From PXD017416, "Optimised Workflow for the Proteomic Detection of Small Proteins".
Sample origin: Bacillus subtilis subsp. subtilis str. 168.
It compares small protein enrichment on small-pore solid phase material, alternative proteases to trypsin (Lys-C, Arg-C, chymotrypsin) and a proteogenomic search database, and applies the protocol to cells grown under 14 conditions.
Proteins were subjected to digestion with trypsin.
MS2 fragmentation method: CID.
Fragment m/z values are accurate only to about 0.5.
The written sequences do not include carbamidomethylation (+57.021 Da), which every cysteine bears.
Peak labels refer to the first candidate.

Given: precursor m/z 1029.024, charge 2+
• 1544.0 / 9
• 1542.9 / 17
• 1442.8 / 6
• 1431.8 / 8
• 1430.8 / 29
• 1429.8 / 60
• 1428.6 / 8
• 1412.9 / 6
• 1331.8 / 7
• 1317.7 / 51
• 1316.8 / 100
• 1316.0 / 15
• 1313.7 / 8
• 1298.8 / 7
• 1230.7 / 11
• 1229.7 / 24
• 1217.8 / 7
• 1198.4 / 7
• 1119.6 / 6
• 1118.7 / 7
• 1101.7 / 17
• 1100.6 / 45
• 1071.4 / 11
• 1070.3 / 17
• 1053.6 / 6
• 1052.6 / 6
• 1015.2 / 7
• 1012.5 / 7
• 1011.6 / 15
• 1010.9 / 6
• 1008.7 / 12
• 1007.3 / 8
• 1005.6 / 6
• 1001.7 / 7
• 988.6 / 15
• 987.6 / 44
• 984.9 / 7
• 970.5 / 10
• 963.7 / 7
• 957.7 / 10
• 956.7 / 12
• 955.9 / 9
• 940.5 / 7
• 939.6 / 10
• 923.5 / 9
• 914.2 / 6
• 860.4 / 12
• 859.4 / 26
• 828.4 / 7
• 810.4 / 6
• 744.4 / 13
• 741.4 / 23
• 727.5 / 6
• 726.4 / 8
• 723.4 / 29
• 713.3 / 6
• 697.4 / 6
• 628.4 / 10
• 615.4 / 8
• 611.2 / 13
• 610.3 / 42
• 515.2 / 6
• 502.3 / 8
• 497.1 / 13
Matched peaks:
- 1316.8: y11
- 1429.8: y12
- 1317.7: y11 isotope
- 1100.6: y9
- 987.6: y8
- 610.3: b6-H2O
- 1430.8: y12 isotope
- 723.4: b7-H2O
- 859.4: y7
- 1229.7: y10
- 741.4: b7
- 1101.7: y9 isotope
- 1542.9: y13
- 988.6: y8 isotope
- 744.4: y6
- 497.1: b5-H2O
- 860.4: y7 isotope
- 1230.7: y10 isotope
- 970.5: y8-NH3
- 939.6: b9-H2O
- 628.4: b6
- 1544.0: y13 isotope
- 615.4: y5 or y10++
- 726.4: y6-H2O
- 502.3: y4
- 1313.7: b12
- 828.4: b8
- 1298.8: y11-H2O
- 1442.8: b13
- 810.4: b8-H2O
- 713.3: a7
- 515.2: b5
- 1053.6: b10-NH3
- 1052.6: b10-H2O
Peptide: EGAEQIISEIQN[Deamidated]Q[Deamidated]LQNLK, probability 95%
PTMs: deamidation on N12 and deamidation on Q13
Intensity explained: 73%
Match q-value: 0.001
Organism: Bacillus subtilis
Neutral mass: 2056.033 Da